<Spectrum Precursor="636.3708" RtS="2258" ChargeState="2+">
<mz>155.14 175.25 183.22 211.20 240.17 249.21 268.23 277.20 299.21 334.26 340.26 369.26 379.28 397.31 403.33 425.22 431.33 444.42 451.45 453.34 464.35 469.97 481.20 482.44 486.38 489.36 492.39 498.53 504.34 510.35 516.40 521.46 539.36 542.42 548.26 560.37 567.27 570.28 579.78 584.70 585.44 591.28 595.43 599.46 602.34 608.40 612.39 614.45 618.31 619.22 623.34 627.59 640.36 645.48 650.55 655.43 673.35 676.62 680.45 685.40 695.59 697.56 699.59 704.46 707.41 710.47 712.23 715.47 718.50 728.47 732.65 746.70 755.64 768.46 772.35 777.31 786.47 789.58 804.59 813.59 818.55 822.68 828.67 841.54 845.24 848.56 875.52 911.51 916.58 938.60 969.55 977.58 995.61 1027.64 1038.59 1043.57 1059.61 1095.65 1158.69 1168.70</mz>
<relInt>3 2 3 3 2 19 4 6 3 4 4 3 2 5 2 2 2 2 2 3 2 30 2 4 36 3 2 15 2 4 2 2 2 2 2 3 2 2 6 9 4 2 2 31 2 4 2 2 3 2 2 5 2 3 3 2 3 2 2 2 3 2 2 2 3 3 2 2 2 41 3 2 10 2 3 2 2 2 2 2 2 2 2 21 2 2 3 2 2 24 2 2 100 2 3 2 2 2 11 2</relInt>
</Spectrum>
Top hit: LYGPLELPLTR, probability 0.99
Modified residues: none; Theoretical neutral mass: 1270.7285 Da; Error: -1.2 ppm; Explained intensity: 64%; Bond coverage: 7 of 10; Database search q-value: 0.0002; Neutral mass: 1270.727 Da
Peak assignments:
486.38: y4
599.46: y5
728.47: y6
841.54: y7
938.60: y8
469.97: y8++
995.61: y9
498.53: y9++
1158.69: y10
277.20: b2
334.26: b3
673.35: b6
710.47: y6-H2O
977.58: y9-H2O
655.43: b6-H2O
249.21: a2
516.40: a5
627.59: prec-H2O++

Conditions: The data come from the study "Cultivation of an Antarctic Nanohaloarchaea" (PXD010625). Sample details: run type: fraction series; organism: Candidatus Nanohaloarchaeum antarcticus with Halorubrum lacusprofundi (enrichment co-culture); material: cells (whole cell protein extract); extract: SDS-PAGE gel slice, in-gel trypsin digest; fraction: gel slice below 52 kDa. The protein sample was treated with trypsin for digestion. These spectra were measured on Orbitrap Fusion Lumos. The fragment scans are low resolution (about ±0.5 m/z).